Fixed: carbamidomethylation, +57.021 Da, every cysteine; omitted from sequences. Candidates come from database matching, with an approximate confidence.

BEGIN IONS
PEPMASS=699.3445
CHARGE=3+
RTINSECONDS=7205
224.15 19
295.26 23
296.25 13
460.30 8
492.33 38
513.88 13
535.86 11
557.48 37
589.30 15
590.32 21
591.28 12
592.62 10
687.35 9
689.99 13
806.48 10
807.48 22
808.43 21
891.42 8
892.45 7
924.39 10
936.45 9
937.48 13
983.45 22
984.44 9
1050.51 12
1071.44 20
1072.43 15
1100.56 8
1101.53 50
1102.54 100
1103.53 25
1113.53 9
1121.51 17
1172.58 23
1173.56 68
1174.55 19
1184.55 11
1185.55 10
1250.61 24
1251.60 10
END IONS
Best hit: LVHFDPGFLSPGQEYSFR (confidence 0.60)
Measured neutral mass: 2095.012 Da
Annotated peaks: y8 983.45, y8 2+ 492.33, y9 2+ +S 535.86, y10 2+ +L 592.62, b9 2+ 513.88, b10 +S 1113.53, b10 2+ 557.48, y8 iso1 984.44

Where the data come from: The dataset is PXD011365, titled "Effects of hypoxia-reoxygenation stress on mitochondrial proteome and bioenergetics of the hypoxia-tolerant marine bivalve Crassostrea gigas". The sample is from Magallana gigas. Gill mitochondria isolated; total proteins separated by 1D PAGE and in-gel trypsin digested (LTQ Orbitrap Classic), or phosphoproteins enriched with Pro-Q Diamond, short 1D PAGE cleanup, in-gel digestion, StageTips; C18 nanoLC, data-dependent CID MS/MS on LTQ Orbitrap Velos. Sample conditions: material: gill mitochondria; extract: phosphoprotein-enriched mitochondrial proteins. Proteins were subjected to digestion with trypsin. Fragmentation | CID. Fragment tolerance: 0.5 m/z.